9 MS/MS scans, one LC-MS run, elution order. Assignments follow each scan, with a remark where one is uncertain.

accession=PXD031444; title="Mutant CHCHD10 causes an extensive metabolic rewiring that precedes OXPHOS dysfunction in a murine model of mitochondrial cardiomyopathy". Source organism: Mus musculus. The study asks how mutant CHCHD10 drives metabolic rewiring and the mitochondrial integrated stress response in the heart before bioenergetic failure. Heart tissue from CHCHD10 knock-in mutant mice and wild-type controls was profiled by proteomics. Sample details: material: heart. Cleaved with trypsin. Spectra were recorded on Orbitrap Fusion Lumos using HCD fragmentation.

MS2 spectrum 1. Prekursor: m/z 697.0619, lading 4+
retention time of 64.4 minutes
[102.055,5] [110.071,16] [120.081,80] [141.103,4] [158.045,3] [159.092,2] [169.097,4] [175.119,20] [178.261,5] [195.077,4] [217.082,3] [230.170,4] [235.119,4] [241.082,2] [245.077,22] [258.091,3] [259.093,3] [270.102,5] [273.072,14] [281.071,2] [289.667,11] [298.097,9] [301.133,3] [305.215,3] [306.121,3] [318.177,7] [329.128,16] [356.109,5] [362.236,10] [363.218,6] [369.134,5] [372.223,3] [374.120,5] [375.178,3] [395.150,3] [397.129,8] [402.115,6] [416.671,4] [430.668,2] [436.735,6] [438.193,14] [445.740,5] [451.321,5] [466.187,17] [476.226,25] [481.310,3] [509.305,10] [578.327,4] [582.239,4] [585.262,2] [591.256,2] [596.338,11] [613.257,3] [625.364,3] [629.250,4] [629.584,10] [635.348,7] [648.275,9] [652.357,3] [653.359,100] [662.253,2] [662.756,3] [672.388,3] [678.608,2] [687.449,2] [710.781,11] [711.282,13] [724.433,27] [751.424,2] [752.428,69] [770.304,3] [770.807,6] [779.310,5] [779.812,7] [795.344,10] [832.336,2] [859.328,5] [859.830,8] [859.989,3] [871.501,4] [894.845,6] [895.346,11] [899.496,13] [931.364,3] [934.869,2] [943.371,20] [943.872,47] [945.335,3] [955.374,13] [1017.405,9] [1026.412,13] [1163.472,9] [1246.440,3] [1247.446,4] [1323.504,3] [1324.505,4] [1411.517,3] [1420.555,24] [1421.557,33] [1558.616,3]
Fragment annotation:
mz,ion
110.071,immonium H
120.081,immonium F
141.103,int. PA-28
159.092,immonium W
169.097,int. PA
175.119,y1
235.119,int. HP
258.091,int. PC[Carbamidomethyl]
270.102,int. C[Carbamidomethyl]H-28
298.097,int. C[Carbamidomethyl]H
305.215,whole tag
329.128,int. PAC[Carbamidomethyl]
362.236,b1
369.134,int. AC[Carbamidomethyl]H
395.150,int. C[Carbamidomethyl]HP
466.187,int. PAC[Carbamidomethyl]H
476.226,y3
481.310,a2
509.305,b2
578.327,b3-18
582.239,y9(2+)
591.256,y4
596.338,b3
625.364,a4
629.250,y15(3+)
629.584,y15(3+) M+1
635.348,b4-18
648.275,y5
653.359,b4
662.253,y10(2+)
662.756,y10(2+) M+1
710.781,y11(2+)
711.282,y11(2+) M+1
724.433,a5
752.428,b5
770.304,y12-18(2+)
770.807,y12-18(2+) M+1
779.310,y12(2+)
779.812,y12(2+) M+1
795.344,y6
859.328,y13(2+)
859.830,y13(2+) M+1
871.501,a6
894.845,y14(2+)
895.346,y14(2+) M+1
899.496,b6
943.371,y15(2+)
943.872,y15(2+) M+1
955.374,y7
1026.412,y8
1163.472,y9
1323.504,y10
1324.505,y10 M+1
1420.555,y11
1421.557,y11 M+1
Proposed peptide: [TMTpro]-GFSGVFPAC[Carbamidomethyl]HPC[Carbamidomethyl]HAC[Carbamidomethyl]FGDWDR as its M+1 isotope 99%

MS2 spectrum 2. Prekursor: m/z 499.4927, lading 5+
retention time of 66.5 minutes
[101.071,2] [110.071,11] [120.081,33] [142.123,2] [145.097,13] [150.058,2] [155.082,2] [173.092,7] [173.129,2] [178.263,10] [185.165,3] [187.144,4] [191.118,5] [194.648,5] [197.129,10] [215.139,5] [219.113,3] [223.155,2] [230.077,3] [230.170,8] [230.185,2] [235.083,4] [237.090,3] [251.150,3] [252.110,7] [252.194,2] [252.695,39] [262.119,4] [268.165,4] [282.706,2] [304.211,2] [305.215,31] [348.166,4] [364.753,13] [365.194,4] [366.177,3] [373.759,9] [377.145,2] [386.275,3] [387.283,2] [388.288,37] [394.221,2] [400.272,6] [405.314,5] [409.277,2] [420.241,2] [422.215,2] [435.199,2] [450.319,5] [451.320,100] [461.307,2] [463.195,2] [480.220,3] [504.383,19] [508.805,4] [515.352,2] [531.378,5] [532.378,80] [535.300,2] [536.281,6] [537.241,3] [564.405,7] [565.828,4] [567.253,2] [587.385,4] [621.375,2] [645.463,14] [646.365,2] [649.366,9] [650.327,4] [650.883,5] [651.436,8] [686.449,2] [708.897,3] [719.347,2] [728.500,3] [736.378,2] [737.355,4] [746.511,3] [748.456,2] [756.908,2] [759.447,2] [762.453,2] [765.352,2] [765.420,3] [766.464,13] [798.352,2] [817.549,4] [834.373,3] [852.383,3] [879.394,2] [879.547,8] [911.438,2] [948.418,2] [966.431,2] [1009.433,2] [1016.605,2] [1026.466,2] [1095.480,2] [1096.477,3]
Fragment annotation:
mz,ion
110.071,immonium H
120.081,immonium F
145.097,int. TA-28
155.082,int. TA-18
173.092,int. TA
187.144,int. IT-28
191.118,int. AF-28
197.129,int. IT-18
215.139,int. IT
219.113,int. AF
223.155,int. HL-28
230.077,int. ND
251.150,int. HL
252.110,int. NH
262.119,int. FN
282.706,y2(2+)
305.215,whole tag
364.753,b4-18(2+)
365.194,int. LNH
366.177,int. HLD
373.759,b4(2+)
377.145,int. FND
400.272,b5-18(2+)
405.314,a1
409.277,b5(2+)
422.215,int. GLNH
451.320,y1
480.220,int. NHLD
504.383,a2
508.805,y6(2+)
515.352,b2-17
532.378,b2
564.405,y2
565.828,y7(2+)
645.463,b3
650.883,y9(2+)
651.436,y3
728.500,b4-18
746.511,b4
748.456,y4-18
756.908,y11-17(2+)
765.420,y11(2+)
766.464,y4
817.549,b5
879.547,y5
1016.605,y6
Proposed peptide: K[TMTpro]VITAFNDGLNHLDSLK[TMTpro] 98%

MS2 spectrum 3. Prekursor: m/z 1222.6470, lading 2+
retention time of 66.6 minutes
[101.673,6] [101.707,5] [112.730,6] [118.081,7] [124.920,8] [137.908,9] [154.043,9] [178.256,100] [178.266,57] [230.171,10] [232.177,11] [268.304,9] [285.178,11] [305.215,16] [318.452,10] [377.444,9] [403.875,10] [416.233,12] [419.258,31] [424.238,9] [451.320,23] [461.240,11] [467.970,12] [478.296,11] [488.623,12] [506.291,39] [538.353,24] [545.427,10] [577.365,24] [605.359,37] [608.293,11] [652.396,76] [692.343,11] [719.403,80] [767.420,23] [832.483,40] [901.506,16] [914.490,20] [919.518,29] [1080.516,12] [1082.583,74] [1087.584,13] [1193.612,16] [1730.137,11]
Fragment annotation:
mz,ion
305.215,whole tag
419.258,b1
451.320,y1
478.296,a2
506.291,b2
538.353,y2
577.365,a3
605.359,b3
652.396,y4
719.403,b4
767.420,y5
832.483,b5
901.506,b6-18
914.490,y6
919.518,b6
1082.583,y8
1087.584,b7-18
1193.612,y9-17
Proposed peptide: [TMTpro]-NSVNLSWQQPAFDGGSK[TMTpro] as its M+1 isotope 95%

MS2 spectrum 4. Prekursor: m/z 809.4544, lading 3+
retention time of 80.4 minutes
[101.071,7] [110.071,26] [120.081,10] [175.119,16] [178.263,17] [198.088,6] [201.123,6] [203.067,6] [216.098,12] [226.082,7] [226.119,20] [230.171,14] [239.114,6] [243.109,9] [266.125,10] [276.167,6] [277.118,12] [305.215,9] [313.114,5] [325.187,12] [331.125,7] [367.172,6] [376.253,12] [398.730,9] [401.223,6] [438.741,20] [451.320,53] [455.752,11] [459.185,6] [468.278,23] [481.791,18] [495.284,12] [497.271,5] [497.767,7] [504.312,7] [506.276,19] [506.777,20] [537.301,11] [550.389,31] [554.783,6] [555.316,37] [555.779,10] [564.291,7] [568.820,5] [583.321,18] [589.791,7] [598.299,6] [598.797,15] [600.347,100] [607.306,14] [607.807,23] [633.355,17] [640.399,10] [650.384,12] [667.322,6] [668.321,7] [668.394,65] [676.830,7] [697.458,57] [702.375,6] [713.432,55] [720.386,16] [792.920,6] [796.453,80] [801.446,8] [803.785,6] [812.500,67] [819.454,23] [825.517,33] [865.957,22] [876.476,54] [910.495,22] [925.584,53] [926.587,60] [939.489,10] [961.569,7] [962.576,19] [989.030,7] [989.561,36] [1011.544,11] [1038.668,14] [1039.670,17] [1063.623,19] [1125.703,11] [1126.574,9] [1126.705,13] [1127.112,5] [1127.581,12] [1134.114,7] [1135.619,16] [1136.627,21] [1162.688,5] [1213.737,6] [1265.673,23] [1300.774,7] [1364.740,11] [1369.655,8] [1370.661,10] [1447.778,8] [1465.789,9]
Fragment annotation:
mz,ion
101.071,immonium Q
175.119,y1
276.167,y2
305.215,whole tag
313.114,int. NTD-18
325.187,int. PQV
331.125,int. NTD
459.185,int. QNTD
468.278,b1
537.301,b2-18
555.316,b2
583.321,y5-17
600.347,y5
640.399,a3
650.384,y12(2+)
668.394,b3
713.432,y6
796.453,b4
812.500,y7
910.495,b5
925.584,y8
926.587,y8 M+1
1011.544,b6
1038.668,y9
1039.670,y9 M+1
1125.703,y10
1126.574,b7
1126.705,y10 M+1
1127.581,b7 M+1
1369.655,b10-18
1370.661,b10-18 M+1
Proposed peptide: [TMTpro]-YSIQNTDSSSLLVIPQVTR as its M+1 isotope 90%

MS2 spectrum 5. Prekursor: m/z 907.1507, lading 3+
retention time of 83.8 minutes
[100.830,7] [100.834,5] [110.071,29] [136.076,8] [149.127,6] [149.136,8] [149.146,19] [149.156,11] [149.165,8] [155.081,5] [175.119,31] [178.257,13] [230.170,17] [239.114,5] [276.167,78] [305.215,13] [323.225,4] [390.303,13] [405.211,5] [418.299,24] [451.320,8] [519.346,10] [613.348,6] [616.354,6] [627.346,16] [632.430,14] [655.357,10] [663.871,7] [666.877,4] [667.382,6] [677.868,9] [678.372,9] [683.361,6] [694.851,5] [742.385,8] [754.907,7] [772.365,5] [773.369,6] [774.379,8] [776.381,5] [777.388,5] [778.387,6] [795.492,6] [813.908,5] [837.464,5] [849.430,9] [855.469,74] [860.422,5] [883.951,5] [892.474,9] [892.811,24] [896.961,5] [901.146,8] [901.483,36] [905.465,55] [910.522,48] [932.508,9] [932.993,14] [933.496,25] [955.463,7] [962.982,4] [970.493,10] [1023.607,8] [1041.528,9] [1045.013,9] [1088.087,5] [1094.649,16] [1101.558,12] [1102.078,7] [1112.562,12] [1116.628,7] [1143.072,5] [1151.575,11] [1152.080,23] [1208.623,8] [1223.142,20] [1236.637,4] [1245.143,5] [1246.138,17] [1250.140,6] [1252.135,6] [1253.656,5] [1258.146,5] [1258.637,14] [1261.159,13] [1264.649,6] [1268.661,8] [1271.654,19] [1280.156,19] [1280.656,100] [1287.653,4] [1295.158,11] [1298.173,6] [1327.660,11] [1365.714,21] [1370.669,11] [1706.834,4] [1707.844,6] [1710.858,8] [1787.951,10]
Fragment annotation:
mz,ion
110.071,immonium H
136.076,immonium Y
155.081,int. PG
175.119,y1
239.114,int. HT
276.167,y2
305.215,whole tag
390.303,a1
405.211,y3
418.299,b1
519.346,b2
627.346,b8(2+)
632.430,b3
655.357,y5
677.868,b9(2+)
678.372,b9(2+) M+1
683.361,y13(2+)
742.385,y6
754.907,b11(2+)
795.492,b4
837.464,y7-18
855.469,y7
901.146,parent-18(3+)
901.483,parent-17(3+)
932.508,b5
932.993,b15(2+)
933.496,b15(2+) M+1
962.982,y18(2+)
970.493,y8
1041.528,y9
1112.562,y10
1116.628,b7
1143.072,y21-17(2+)
1151.575,y21(2+)
1152.080,y21(2+) M+1
1268.661,y12
1365.714,y13
1787.951,y17
Proposed peptide: [TMTpro]-LTLYDIAHTPGVAADLSHIETR with a sodium ion in place of a proton (+21.982 Da) (unlocalised) 90%

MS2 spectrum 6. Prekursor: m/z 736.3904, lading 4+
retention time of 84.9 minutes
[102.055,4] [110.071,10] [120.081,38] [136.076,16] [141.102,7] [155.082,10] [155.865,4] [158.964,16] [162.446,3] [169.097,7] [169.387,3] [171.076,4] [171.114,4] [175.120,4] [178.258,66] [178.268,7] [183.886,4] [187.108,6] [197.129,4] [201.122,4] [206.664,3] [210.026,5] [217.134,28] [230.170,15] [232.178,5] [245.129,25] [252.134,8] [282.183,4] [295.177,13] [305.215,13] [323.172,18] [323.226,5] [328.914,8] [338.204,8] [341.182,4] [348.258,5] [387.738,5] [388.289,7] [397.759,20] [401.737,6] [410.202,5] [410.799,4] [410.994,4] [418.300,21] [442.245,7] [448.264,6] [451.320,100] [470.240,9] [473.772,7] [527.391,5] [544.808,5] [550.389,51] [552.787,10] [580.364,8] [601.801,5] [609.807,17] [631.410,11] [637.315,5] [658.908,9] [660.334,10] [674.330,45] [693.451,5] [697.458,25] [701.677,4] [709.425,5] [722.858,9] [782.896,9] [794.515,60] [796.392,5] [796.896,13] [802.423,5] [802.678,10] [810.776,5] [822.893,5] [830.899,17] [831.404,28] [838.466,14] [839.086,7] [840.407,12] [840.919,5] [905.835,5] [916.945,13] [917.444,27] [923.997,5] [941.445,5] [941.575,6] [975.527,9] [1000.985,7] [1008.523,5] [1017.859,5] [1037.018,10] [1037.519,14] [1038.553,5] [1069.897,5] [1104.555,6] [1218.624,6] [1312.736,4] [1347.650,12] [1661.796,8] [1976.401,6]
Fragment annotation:
mz,ion
102.055,immonium E
110.071,immonium H
120.081,immonium F
136.076,immonium Y
141.102,int. PA-28
155.082,int. PG
169.097,int. PA
217.134,int. PF-28
245.129,int. PF
252.134,int. PGP
305.215,whole tag
323.172,int. PGPA
397.759,y4(2+)
451.320,y1
470.240,int. PGPAF
550.389,y2
552.787,b6(2+)
609.807,b7(2+)
674.330,b8(2+)
697.458,y3
709.425,b3
722.858,b9(2+)
794.515,y4
796.392,b10(2+)
796.896,b10(2+) M+1
830.899,b11-18(2+)
831.404,b11-17(2+)
838.466,b4
916.945,b13(2+)
917.444,b13(2+) M+1
941.575,y5
975.527,b5
1000.985,b15(2+)
1104.555,b6
1218.624,b7
1347.650,b8
1661.796,b11-17
Proposed peptide: [TMTpro]-YQLEHENEPFSPGPAFPFVK[TMTpro] as its M+1 isotope 99%

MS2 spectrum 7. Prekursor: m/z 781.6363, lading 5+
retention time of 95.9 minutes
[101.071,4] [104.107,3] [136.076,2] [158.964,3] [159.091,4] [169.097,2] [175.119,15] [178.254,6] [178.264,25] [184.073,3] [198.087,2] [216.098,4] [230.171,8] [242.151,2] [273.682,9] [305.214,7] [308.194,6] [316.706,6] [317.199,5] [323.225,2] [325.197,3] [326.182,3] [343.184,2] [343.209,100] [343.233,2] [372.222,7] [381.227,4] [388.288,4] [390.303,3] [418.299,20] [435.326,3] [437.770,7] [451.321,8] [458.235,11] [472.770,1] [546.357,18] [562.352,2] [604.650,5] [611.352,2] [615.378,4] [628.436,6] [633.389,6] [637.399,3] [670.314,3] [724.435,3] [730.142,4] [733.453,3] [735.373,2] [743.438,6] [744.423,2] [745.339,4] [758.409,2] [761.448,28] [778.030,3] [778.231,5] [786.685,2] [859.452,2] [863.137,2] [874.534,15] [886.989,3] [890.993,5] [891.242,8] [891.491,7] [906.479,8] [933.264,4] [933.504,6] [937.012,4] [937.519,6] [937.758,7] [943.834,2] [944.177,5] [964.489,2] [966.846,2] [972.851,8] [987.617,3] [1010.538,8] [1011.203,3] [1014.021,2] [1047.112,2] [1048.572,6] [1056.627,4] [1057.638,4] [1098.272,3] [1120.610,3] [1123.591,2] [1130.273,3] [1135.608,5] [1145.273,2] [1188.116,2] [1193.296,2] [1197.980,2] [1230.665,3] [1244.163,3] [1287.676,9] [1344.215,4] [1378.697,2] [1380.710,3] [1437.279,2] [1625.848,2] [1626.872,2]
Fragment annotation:
mz,ion
101.071,immonium Q
136.076,immonium Y
169.097,int. PA
175.119,y1
198.087,int. QS-18
216.098,int. QS
242.151,int. QL
305.214,whole tag
325.197,y3-18
326.182,y3-17
343.209,y3
390.303,a1
418.299,b1
458.235,y4
546.357,b2
562.352,int. EK[TMTpro]
604.650,y12(3+)
615.378,b3-18
633.389,b3
670.314,y6
733.453,a4
743.438,b4-18
744.423,b4-17
761.448,b4
778.030,parent-17(5+)
778.231,parent-17(5+) M+1
863.137,y16(3+)
874.534,b5
906.479,y12(2+)
943.834,y18(3+)
972.851,y19(3+)
987.617,b6
1010.538,y20(3+)
1626.872,y22-18(2+)
Proposed peptide: [TMTpro]-LQSQLLSIEK[TMTpro]EVDEYK[TMTpro]NFRPDDPAR as its M+1 isotope 98%

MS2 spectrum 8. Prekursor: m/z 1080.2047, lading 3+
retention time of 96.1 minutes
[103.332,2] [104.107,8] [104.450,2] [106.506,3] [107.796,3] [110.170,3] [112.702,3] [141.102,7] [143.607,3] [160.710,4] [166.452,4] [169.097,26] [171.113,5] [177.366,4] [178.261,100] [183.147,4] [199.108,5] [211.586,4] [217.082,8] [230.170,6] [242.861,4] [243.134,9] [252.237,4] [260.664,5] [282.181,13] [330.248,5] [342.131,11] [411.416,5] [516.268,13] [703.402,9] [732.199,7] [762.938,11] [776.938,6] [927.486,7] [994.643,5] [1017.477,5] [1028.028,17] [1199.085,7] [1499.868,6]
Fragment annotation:
mz,ion
217.082,y2-18
516.268,y5
703.402,b7(2+)
776.938,b8(2+)
927.486,b10(2+)
1028.028,b12(2+)
Proposed peptide: [TMTpro]-FTDK[TMTpro]FTGFWDSNPEDQPTPAIES as its M+1 isotope 60%

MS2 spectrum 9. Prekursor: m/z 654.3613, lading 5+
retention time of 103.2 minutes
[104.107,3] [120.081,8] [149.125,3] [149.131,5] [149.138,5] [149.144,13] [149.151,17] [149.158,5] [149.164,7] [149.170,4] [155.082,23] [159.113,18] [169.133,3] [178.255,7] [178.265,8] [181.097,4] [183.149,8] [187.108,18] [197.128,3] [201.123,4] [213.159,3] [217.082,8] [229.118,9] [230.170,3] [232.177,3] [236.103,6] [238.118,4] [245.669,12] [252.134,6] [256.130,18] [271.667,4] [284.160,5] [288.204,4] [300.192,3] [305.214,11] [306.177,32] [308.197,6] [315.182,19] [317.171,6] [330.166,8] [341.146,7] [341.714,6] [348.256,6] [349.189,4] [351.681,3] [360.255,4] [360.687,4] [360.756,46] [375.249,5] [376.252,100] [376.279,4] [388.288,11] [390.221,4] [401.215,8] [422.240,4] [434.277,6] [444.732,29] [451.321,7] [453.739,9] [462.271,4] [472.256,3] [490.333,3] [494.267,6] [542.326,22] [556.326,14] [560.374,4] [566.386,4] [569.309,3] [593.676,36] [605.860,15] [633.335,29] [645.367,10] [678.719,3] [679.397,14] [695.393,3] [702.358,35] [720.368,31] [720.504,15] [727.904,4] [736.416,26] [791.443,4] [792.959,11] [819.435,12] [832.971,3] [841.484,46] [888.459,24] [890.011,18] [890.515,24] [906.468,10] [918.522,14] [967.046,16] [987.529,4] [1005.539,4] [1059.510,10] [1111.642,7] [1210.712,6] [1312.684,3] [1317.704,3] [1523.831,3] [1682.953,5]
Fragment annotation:
mz,ion
120.081,immonium F
155.082,int. PG
159.113,int. SV-28
187.108,int. SV
201.123,int. LD-28
213.159,int. VL
217.082,int. DT
229.118,int. LD
238.118,int. TPG-18
252.134,int. PGP
256.130,int. TPG
300.192,int. SVL
305.214,whole tag
308.197,int. PPI
330.166,int. LDT
348.256,a1
349.189,int. PGPP
360.756,y3(2+)
376.252,b1
422.240,int. PPIN
451.321,y1
462.271,int. PGPPI
472.256,int. PINF
556.326,y6(2+)
569.309,int. PPINF
593.676,y12(3+)
605.860,y7(2+)
633.335,b3
678.719,y15(3+)
679.397,y8(2+)
702.358,b4-18
720.368,b4
720.504,y3
727.904,y9-17(2+)
736.416,y9(2+)
791.443,a5
792.959,y10(2+)
819.435,b5
832.971,y11-17(2+)
841.484,y11(2+)
888.459,b6-18
890.011,y12(2+)
890.515,y12(2+) M+1
906.468,b6
918.522,y13(2+)
967.046,y14(2+)
987.529,b7-18
1005.539,b7
1111.642,y6
1210.712,y7
Proposed peptide: [TMTpro]-APC[Carbamidomethyl]SVSVLDTPGPPINFVFEDIRK[TMTpro] as its M+1 isotope 99%